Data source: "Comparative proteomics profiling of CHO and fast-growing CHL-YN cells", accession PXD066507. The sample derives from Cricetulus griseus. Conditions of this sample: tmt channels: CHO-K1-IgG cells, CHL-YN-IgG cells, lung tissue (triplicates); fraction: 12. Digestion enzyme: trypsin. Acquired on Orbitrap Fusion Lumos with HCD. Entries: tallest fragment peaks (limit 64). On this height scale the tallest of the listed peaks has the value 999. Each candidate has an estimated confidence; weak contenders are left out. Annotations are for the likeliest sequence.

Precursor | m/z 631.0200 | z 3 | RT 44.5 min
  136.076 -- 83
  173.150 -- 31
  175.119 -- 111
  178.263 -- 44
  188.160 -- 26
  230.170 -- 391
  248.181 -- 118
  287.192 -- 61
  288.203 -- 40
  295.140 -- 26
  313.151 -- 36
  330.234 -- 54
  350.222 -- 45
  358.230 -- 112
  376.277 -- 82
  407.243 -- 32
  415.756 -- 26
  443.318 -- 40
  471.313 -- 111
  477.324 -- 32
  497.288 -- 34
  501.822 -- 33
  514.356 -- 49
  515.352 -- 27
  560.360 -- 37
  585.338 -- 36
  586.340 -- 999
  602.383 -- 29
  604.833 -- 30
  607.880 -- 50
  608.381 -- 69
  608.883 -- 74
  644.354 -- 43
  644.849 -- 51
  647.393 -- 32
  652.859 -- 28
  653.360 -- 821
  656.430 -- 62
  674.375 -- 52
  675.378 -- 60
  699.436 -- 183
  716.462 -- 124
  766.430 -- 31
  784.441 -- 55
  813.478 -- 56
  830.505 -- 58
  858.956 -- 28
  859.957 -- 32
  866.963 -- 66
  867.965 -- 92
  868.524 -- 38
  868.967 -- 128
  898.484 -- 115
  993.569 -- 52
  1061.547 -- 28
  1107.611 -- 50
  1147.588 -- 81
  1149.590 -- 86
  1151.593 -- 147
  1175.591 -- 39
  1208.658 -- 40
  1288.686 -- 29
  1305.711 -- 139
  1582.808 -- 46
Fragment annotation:
  175.119 y1
  716.462 y4
  830.505 y5
  415.756 y5++
  993.569 y6
  497.288 y6++
  1107.611 y7
  1208.658 y8
  604.833 y8++
  1305.711 y9
  653.360 y9++
  287.192 b1
  358.230 b2
  471.313 b3
  586.340 b4
  784.441 b6
  898.484 b7
  1061.547 b8
  1175.591 b9
  515.352 y2-NH3
  602.383 y3-NH3
  699.436 y4-NH3
  350.222 y4-NH3++
  813.478 y5-NH3
  407.243 y5-NH3++
  1288.686 y9-NH3
  644.354 y9-H2O++
  644.849 y9-NH3++
  766.430 b6-H2O
  330.234 a2
  443.318 a3
  295.140 internal PTN-H2O
  313.151 internal PTN
  136.076 Y immonium
  230.170 intact tag
Likeliest peptide: [TMT6plex]-GALDPTNYNPSK[TMT6plex]R
Probability correct: 99%
Formula: C77[13C]8H137N21[15N]2O25
Precursor mass error: +0.9 ppm
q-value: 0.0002
From protein: DNA ligase (Lig1, A0A8C2LMD6)
Position in protein: 271-283
Protein's organism: Cricetulus griseus
Residues the ladder does not order: P10-K12